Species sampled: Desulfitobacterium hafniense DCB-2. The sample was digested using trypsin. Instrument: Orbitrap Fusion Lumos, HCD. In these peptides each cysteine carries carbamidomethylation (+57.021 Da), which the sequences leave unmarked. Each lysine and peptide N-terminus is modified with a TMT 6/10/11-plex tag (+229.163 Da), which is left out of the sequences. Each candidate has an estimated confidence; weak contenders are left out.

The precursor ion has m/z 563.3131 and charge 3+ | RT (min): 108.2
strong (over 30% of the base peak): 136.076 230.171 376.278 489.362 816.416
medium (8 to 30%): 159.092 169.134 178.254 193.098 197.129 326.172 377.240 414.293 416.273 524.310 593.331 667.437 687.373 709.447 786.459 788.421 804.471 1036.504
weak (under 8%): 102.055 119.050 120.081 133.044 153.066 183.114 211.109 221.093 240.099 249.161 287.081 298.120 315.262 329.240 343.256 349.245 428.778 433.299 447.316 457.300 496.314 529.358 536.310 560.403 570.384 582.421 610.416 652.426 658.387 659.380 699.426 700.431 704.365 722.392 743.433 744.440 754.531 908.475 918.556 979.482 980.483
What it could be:
1. FFYEYGYLK (0.99)
Modifications: only the fixed ones; Elemental formula: C80[13C]8H120N12[15N]2O19; Monoisotopic mass: 1686.9063 Da; Intensity explained: 59%; Bond coverage: 8 of 8; From protein: Queuine tRNA-ribosyltransferase (tgt, B8FQV2); Protein positions: 364-372; Precursor neutral mass: 1686.917 Da; Order taken from the database: none
Fragment matches: 102.055 Imm-E; 120.081 Imm-F; 136.076 Imm-Y; 193.098 internal-YG-CO; 221.093 internal-YG; 230.171 tag ion; 349.245 a1; 376.278 y1; 377.240 b1; 489.362 y2; 496.314 a2; 524.310 b2; 652.426 y3; 659.380 a3; 687.373 b3; 709.447 y4; 788.421 a4; 816.416 b4; 979.482 b5; 980.483 b5 13C; 1036.504 b6